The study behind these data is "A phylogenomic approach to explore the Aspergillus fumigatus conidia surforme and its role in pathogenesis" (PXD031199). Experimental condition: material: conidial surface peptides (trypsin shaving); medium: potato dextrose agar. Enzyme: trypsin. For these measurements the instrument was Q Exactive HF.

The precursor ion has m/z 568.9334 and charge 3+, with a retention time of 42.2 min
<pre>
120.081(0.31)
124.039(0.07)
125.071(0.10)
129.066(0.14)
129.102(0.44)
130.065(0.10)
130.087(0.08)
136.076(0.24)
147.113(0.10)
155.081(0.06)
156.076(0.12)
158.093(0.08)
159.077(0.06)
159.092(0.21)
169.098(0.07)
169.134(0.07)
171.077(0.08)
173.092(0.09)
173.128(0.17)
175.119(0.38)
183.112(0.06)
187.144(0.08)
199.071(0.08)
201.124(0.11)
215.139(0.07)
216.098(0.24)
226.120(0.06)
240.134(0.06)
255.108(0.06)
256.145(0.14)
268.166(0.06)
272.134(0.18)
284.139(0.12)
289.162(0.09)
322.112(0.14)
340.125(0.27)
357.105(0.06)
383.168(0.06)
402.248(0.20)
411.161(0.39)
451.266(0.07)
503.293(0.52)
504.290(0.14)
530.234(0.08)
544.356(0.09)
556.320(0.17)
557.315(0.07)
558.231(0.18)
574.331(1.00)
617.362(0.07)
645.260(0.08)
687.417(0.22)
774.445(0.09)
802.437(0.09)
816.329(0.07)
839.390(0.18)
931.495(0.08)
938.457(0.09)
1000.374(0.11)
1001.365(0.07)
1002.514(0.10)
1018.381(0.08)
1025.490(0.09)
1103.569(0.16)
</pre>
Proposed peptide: SDHAFSGNDSLATLNR [near certain]
Chemical formula: C70H109N23O27
Monoisotopic mass: 1703.7863 Da
Error: -4.7 ppm
Backbone bonds with an ion: 12 of 15
Observed mass: 1703.778 Da
Residues whose order the peaks leave open: S1-H3, G7-N8
Annotation: 175.119 y1 | 289.162 y2 | 402.248 y3 | 503.293 y4 | 574.331 y5 | 687.417 y6 | 774.445 y7 | 340.125 b3 | 411.161 b4 | 558.231 b5 | 645.260 b6 | 816.329 b8 | 1018.381 b10 | 158.093 y1-NH3 | 272.134 y2-NH3 | 556.320 y5-H2O | 322.112 b3-H2O | 1000.374 b10-H2O | 1001.365 b10-NH3 | 383.168 a4 | 530.234 a5 | 155.081 internal-AT-H2O | 173.092 internal-AT | 173.128 internal-SL-CO | 183.112 internal-SL-H2O | 187.144 internal-TL-CO | 201.124 internal-SL | 215.139 internal-TL | 120.081 imm. F